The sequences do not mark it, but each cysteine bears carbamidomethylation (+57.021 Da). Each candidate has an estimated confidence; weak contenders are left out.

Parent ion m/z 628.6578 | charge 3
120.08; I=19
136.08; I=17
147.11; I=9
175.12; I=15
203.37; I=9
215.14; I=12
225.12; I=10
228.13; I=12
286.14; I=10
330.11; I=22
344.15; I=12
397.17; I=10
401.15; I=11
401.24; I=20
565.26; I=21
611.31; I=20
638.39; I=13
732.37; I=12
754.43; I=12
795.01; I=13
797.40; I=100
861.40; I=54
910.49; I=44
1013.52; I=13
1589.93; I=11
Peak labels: y1 +K (147.11), y6 (732.37), y7 +E (861.40), b3 +RMI (401.24), b7 (797.40), b8 +L (910.49), Y immonium (136.08)
Sequence: RMIPPSDLIEYYTSAK
Est. probability: 90%
PTMs: none
Elemental formula: C85H134N20O26S
Matched intensity: 51%
Taxon: Trichoplusia ni
Measured neutral mass: 1882.952 Da
Order not fixed by the main ion series: R1-I3, P4-D7, Y11-A15

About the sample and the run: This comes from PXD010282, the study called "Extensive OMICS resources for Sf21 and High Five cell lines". Species in the dataset: Spodoptera frugiperda and Trichoplusia ni. Sample conditions: strain: High Five; material: cells; extract: tryptic peptides, high pH reversed-phase prefractionated; method: MaxQuant Andromeda peak list, HCD FTMS. The protein sample was treated with trypsin for digestion. Peaks come from MaxQuant's processed lists, in which most multiply charged fragments are given as 1+.